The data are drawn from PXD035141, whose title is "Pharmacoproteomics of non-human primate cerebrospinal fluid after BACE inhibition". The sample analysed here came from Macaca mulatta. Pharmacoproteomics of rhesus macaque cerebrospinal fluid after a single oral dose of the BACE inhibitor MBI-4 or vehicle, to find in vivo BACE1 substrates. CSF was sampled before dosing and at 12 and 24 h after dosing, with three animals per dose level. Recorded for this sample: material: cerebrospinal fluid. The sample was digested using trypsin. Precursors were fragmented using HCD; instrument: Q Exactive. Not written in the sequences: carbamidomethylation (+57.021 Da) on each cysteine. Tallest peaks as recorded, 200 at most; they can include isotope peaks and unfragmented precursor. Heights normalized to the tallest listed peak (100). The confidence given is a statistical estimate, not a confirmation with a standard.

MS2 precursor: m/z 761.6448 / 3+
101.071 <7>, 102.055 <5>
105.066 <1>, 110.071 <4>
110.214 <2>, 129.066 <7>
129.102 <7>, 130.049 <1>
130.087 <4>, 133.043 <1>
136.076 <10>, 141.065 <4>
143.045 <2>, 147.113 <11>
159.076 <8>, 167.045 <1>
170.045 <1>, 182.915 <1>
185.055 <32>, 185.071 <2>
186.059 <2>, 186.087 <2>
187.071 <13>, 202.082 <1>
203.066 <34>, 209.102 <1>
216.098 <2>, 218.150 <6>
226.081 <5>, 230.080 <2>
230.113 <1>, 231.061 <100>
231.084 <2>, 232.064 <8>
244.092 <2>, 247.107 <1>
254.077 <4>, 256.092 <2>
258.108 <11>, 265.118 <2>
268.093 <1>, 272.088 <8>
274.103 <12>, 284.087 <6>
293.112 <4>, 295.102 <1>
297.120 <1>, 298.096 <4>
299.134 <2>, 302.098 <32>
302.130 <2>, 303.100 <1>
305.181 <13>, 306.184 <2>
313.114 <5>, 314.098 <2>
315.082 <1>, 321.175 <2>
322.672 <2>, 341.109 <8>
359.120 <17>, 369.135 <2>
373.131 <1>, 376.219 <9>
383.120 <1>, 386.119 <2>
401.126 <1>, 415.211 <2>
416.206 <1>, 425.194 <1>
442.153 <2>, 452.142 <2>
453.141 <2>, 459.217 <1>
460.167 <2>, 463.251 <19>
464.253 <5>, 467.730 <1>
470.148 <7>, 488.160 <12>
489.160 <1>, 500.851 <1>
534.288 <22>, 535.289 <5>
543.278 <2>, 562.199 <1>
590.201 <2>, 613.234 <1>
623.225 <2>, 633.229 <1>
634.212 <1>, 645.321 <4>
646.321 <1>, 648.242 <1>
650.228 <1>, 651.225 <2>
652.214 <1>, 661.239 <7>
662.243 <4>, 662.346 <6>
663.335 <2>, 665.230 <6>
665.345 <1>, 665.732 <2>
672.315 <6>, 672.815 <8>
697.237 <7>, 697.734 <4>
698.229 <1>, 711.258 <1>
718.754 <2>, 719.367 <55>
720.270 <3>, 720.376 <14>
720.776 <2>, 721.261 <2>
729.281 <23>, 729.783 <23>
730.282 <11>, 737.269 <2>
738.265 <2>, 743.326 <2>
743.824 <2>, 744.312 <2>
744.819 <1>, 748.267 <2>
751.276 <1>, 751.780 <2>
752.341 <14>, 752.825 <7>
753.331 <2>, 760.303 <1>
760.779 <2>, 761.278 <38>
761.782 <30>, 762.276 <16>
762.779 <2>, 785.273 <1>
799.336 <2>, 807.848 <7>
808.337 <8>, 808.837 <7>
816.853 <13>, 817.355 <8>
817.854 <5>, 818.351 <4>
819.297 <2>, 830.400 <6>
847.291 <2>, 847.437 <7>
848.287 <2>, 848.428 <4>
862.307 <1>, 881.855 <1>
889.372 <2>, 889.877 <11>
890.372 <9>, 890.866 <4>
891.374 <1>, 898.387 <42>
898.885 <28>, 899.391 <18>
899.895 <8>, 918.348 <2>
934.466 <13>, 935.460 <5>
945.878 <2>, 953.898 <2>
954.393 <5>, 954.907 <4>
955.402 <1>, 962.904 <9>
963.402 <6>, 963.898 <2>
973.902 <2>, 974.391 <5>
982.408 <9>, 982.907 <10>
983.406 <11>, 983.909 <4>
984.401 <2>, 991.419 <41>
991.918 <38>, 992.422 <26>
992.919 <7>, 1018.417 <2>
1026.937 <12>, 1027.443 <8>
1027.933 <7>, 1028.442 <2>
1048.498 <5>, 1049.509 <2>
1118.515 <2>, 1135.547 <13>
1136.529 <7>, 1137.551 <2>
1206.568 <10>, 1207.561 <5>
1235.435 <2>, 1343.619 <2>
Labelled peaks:
m/z 147.11: y1 +K
m/z 218.15: y2 +A
m/z 305.18: y3 +S
m/z 376.22: y4 +A
m/z 463.25: y5 +S
m/z 534.29: y6 +A
m/z 662.35: y7 +Q
m/z 719.37: y8 +G
m/z 934.47: y10 +SQ
m/z 467.73: y10 2+
m/z 1048.50: y11 +N
m/z 1206.57: y13 +AS
m/z 1343.62: y14 +H
m/z 672.32: y14 2+
m/z 752.34: y15 2+ +C
m/z 816.85: y16 2+ +E
m/z 898.39: y17 2+ +Y
m/z 962.90: y18 2+ +E
m/z 991.42: y19 2+ +G
m/z 1026.94: y20 2+ +A
m/z 231.06: b2 +DD
m/z 302.10: b3 +A
m/z 359.12: b4 +G
m/z 488.16: b5 +E
m/z 651.23: b6 +Y
m/z 1235.44: b11
m/z 718.75: b13 2+ +NS
m/z 129.10: y1-H2O
m/z 130.09: y1-NH3
m/z 645.32: y7-NH3
m/z 322.67: y7-H2O 2+
m/z 830.40: y9-NH3
m/z 415.21: y9-H2O 2+
m/z 459.22: y10-NH3 2+
m/z 1118.52: y12-NH3
m/z 743.33: y15-H2O 2+
m/z 743.82: y15-NH3 2+
m/z 807.85: y16-H2O 2+
m/z 808.34: y16-NH3 2+
m/z 889.37: y17-H2O 2+
m/z 889.88: y17-NH3 2+
m/z 953.90: y18-H2O 2+
m/z 954.39: y18-NH3 2+
m/z 982.41: y19-H2O 2+
m/z 1018.42: y20-NH3 2+
m/z 284.09: b3-H2O
m/z 341.11: b4-H2O
m/z 470.15: b5-H2O
m/z 203.07: a2
m/z 274.10: a3
m/z 460.17: a5
m/z 129.07: internal AG
m/z 141.07: internal AS-H2O
m/z 159.08: internal AS
m/z 186.09: internal QG
m/z 187.07: internal DA
m/z 202.08: internal SN
m/z 209.10: internal HA
m/z 216.10: internal SQ
m/z 230.11: internal ASA
m/z 244.09: internal DAG
m/z 258.11: internal AGE
m/z 265.12: internal EY-CO
m/z 293.11: internal EY
m/z 298.10: internal CH
m/z 369.14: internal CHA
m/z 453.14: internal YEC
m/z 590.20: internal YECH
m/z 101.07: imm Q
m/z 102.06: imm E
m/z 110.07: imm H
m/z 133.04: imm C(cam)
m/z 136.08: imm Y
m/z 232.06: b2 13C
m/z 303.10: b3 13C
m/z 306.18: y3 13C
m/z 464.25: y5 13C
m/z 489.16: b5 13C
m/z 535.29: y6 13C
m/z 646.32: y7-NH3 13C
m/z 672.82: y14 2+ 13C
m/z 720.38: y8 13C
m/z 808.84: y16-NH3 2+ 13C
m/z 817.36: y16 2+ 13C
m/z 817.85: y16 2+ 13C2
m/z 818.35: y16 2+ 13C3
m/z 890.37: y17-NH3 2+ 13C
m/z 890.87: y17-NH3 2+ 13C2
m/z 891.37: y17-NH3 2+ 13C3
m/z 898.89: y17 2+ 13C
m/z 899.39: y17 2+ 13C2
m/z 899.90: y17 2+ 13C3
m/z 963.40: y18 2+ 13C
m/z 963.90: y18 2+ 13C2
m/z 982.91: y19-H2O 2+ 13C
m/z 983.41: y19-H2O 2+ 13C2
m/z 983.91: y19-H2O 2+ 13C3
m/z 991.92: y19 2+ 13C
m/z 992.42: y19 2+ 13C2
m/z 992.92: y19 2+ 13C3
m/z 1027.44: y20 2+ 13C
m/z 1049.51: y11 13C
m/z 1207.56: y13 13C
Best hit: DDAGEYECHASNSQGQASASAK [confident, 99%]
Calculated monoisotopic mass: 2281.9142 Da
Mass error: -0.7 ppm
Bonds covered: 19 of 21
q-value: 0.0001
Neutral mass: 2281.913 Da
Stretches of unproven order: A10-S11